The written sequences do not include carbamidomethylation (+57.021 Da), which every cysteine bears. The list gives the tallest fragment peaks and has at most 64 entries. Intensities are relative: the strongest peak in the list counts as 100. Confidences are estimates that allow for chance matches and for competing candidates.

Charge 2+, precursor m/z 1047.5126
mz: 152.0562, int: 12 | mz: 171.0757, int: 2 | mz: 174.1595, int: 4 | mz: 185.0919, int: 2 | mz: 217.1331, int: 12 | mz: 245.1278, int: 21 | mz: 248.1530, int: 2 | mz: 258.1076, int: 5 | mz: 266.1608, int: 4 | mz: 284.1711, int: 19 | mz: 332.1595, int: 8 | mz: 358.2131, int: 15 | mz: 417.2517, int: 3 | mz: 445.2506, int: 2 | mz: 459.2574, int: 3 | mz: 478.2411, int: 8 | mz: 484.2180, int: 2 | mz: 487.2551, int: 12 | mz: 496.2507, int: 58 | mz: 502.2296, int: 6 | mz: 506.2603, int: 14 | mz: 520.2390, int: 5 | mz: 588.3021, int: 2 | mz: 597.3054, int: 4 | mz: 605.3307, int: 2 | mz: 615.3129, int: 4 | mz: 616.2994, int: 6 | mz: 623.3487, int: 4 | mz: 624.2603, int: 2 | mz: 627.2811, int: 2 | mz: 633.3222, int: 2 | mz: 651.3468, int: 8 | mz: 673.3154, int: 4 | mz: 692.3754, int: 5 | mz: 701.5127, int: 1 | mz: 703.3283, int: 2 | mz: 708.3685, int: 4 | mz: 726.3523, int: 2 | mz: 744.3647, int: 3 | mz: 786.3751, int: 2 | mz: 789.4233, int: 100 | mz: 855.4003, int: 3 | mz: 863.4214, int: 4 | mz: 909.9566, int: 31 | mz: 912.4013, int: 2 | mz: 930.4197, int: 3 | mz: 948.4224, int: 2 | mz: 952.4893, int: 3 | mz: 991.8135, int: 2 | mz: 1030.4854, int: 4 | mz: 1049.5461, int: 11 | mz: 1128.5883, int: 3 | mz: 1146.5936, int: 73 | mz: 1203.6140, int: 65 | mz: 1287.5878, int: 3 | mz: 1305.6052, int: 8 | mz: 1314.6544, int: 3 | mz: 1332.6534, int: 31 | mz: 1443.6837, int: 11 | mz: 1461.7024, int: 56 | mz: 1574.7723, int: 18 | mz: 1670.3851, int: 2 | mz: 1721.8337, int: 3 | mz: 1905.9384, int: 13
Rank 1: TSSPFIEEGPPYPPVPDHK
Probability correct: 99%
Next best: n/a
Elemental formula: C97H140N22O30
Precursor mass error: +0.0 ppm
Explained intensity: 91%
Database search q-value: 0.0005
Protein match: Serine/threonine-protein phosphatase Pgam5, mitochondrial (pgam-5, Q09422)
Residues: 165-183
Organism: Caenorhabditis elegans
Order not fixed by the main ion series: T1-S2, P14-V15, P16-D17, H18-K19
Peak labels: 284.1711 = y2 | 496.2507 = y4 | 692.3754 = y6 | 789.4233 = y7 | 952.4893 = y8 | 1049.5461 = y9 | 1146.5936 = y10 | 1203.6140 = y11 | 1332.6534 = y12 | 1461.7024 = y13 | 1574.7723 = y14 | 1721.8337 = y15 | 909.9566 = y16 2+ | 1905.9384 = y17 | 520.2390 = b5 | 633.3222 = b6 | 948.4224 = b9 | 1305.6052 = b12 | 266.1608 = y2-H2O | 478.2411 = y4-H2O | 1128.5883 = y10-H2O | 1314.6544 = y12-H2O | 1443.6837 = y13-H2O | 171.0757 = b2-H2O | 258.1076 = b3-H2O | 502.2296 = b5-H2O | 615.3129 = b6-H2O | 744.3647 = b7-H2O | 930.4197 = b9-H2O | 1287.5878 = b12-H2O | 605.3307 = a6 | 185.0919 = internal SP | 217.1331 = internal PF-CO | 245.1278 = internal PF | 332.1595 = internal SPF | 358.2131 = internal PFI | 487.2551 = internal PFIE | 506.2603 = internal PPVPD | 616.2994 = internal PFIEE | 651.3468 = internal PPYPPV | 673.3154 = internal PFIEEG

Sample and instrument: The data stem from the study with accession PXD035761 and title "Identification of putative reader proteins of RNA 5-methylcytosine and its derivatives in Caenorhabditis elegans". The material is from Caenorhabditis elegans. Conditions of this sample: material: whole worm lysate, RNA bait pulldown; time: gravid adult; medium: NGM plates with E. coli HB101. enzyme=trypsin. Instrument of acquisition: Q Exactive. The software merged each recognised isotope cluster into one peak at charge 1.